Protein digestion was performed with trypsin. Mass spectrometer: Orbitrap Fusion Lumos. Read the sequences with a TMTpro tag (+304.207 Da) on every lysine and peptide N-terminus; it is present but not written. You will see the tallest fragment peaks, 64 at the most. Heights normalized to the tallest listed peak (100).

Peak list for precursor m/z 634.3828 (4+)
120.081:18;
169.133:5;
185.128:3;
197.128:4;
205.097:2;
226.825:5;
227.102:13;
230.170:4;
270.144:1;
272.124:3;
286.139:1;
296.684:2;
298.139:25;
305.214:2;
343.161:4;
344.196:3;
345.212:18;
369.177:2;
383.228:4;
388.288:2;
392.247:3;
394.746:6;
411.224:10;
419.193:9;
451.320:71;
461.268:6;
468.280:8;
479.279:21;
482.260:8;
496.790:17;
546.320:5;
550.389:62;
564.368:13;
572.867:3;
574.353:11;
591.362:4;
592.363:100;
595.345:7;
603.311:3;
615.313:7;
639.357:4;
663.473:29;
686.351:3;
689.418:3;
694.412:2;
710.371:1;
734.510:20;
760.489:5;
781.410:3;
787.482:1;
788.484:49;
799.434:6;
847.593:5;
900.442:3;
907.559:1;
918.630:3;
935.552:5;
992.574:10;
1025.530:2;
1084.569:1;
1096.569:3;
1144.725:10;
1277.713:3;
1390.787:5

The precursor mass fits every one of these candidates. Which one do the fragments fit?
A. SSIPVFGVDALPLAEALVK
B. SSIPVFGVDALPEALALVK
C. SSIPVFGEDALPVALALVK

The answer is SSIPVFGVDALPEALALVK, option B. Matched b and y ions per candidate: 15 for A, 17 for B and 13 for C.

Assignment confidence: 0.99
Peak labels: {"120.081": "imm. F", "169.133": "internal PV-CO", "185.128": "internal AL", "197.128": "internal PV", "205.097": "internal FG", "227.102": "internal PE", "272.124": "internal GVD", "286.139": "internal VDA", "298.139": "internal PEA", "305.214": "cleaved tag", "343.161": "internal GVDA", "344.196": "internal PVF", "392.247": "b1", "411.224": "internal ALPE", "419.193": "internal FGVD", "451.320": "y1", "461.268": "b2-H2O", "479.279": "b2", "482.260": "internal PEALA", "550.389": "y2", "564.368": "a3", "572.867": "y8^2", "574.353": "b3-H2O", "592.363": "b3", "595.345": "internal PEALAL", "615.313": "internal PVFGVD", "663.473": "y3", "689.418": "b4", "734.510": "y4", "760.489": "a5", "788.484": "b5", "847.593": "y5", "907.559": "a6", "918.630": "y6", "935.552": "b6", "992.574": "b7", "1144.725": "y8", "1277.713": "b10", "1390.787": "b11"}